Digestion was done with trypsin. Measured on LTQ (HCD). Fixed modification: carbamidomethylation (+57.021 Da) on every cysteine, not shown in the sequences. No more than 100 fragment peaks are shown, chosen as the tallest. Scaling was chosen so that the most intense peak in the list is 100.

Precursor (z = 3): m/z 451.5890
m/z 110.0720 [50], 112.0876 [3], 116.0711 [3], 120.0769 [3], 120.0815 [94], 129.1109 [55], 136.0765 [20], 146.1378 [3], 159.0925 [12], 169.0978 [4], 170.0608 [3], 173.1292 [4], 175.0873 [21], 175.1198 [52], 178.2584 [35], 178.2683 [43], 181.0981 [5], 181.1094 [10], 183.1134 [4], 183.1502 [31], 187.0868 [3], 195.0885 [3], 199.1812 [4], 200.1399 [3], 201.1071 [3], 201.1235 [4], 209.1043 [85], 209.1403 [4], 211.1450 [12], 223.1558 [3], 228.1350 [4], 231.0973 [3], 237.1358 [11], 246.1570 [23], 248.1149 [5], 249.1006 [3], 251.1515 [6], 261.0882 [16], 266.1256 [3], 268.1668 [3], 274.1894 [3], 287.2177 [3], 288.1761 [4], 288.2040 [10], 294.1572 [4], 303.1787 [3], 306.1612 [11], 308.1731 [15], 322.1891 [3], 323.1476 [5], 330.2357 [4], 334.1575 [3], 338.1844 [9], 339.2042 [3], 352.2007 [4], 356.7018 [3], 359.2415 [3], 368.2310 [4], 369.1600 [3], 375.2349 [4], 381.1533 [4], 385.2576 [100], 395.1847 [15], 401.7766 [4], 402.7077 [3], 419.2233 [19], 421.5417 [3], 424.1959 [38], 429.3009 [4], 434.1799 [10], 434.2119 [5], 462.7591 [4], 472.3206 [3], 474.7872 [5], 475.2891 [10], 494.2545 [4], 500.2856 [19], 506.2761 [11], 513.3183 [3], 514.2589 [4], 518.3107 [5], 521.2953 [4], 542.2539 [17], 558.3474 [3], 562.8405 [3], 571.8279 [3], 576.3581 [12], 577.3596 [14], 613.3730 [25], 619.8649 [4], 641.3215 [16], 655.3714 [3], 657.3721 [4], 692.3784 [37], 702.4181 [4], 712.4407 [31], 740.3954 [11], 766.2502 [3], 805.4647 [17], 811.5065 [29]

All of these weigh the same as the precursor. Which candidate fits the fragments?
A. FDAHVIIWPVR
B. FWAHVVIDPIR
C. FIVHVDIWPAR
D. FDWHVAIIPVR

Option B, FWAHVVIDPIR. Count the b and y ions that match: 2 for A, 12 for B, 2 for C and 2 for D.

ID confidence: 0.99
Interpreted peaks: y1 175.12, y2 288.20, y3 385.26, y4 500.29, y5 613.37, y6 712.44, y7 811.51, y8^2 474.79, b2 334.16, b4 542.25, b5 641.32, b6 740.40, y3-NH3 368.23, a2 306.16, a4 514.26, internal AHV 308.17, internal WAH 395.18, internal WAHV 494.25, H immonium 110.07, R-NH3 immonium 112.09, F immonium 120.08, W immonium 159.09